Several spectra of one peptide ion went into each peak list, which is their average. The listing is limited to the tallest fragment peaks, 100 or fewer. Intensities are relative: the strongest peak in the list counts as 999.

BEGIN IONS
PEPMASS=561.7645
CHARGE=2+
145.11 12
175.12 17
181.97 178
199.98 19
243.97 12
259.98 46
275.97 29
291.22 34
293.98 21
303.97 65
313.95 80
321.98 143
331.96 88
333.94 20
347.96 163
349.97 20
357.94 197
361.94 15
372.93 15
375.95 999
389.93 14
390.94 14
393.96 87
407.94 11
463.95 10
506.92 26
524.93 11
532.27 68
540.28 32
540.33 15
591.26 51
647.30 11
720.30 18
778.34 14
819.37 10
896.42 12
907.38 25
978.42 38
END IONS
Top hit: [iTRAQ4plex]-AEMDEVER
Reliability: 0.90
Modified residues: an iTRAQ 4-plex tag on the N-terminus
Elemental formula: C42[13C]3H75N12[15N]O18S
Calculated mass: 1121.5145 Da
Intensity explained: 9%
Cleavages seen: 7 of 7
Order not shown by the fragments: none
Assignments:
- 145.11: intact tag
- 175.12: y_1
- 532.27: y_4
- 591.26: b_4
- 647.30: y_5
- 720.30: b_5
- 778.34: y_6
- 819.37: b_6
- 907.38: y_7

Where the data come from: The sample material stems from Plasmodium falciparum. MS/MS fragmentation: HCD.